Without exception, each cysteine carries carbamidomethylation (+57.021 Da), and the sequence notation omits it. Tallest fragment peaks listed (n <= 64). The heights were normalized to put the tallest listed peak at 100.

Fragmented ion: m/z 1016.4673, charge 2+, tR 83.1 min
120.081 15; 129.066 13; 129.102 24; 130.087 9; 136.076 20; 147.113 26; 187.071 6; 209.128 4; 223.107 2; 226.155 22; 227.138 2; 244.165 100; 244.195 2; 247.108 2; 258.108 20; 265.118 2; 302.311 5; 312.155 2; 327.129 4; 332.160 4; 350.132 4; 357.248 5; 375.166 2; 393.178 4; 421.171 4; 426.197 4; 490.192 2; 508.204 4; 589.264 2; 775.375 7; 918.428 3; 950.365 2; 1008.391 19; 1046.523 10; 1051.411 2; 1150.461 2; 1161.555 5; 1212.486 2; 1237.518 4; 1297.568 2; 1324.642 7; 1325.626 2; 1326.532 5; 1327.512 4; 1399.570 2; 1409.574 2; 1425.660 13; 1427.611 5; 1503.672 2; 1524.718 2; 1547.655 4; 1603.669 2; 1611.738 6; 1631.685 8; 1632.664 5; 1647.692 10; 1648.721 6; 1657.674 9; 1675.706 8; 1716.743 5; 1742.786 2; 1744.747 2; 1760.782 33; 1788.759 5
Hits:
#1 AGEYSVTYDGFNTFTIPK and a sodium ion in place of a proton (+21.982 Da), position not fixed by the fragments [90%]
Neutral mass: 2030.920 Da
Peak labels: y1 (147.11), y2 (244.17), y3 (357.25), y10 (1161.56), y11 (1324.64), y12 (1425.66), y13 (1524.72), y14 (1611.74), b2 (129.07), b3 (258.11), b4 (421.17), b5 (508.20), b9 (1008.39), b11 (1212.49), b12 (1326.53), b15 (1675.71), b16 (1788.76), y1-H2O (129.10), y1-NH3 (130.09), y2-H2O (226.16), y2-NH3 (227.14), b5-H2O (490.19), b6-H2O (589.26), b13-H2O (1409.57), b15-H2O (1657.67), a4 (393.18), a15 (1647.69), a16 (1760.78), int GE (187.07), int TY-H2O (247.11), int TY (265.12), int GEY (350.13), Imm-F (120.08), Imm-Y (136.08)

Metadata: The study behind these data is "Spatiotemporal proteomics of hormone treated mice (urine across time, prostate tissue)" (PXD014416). The sample analysed here came from Mus musculus. Proteins were proteolysed with trypsin. Data were collected with HCD fragmentation on Q Exactive.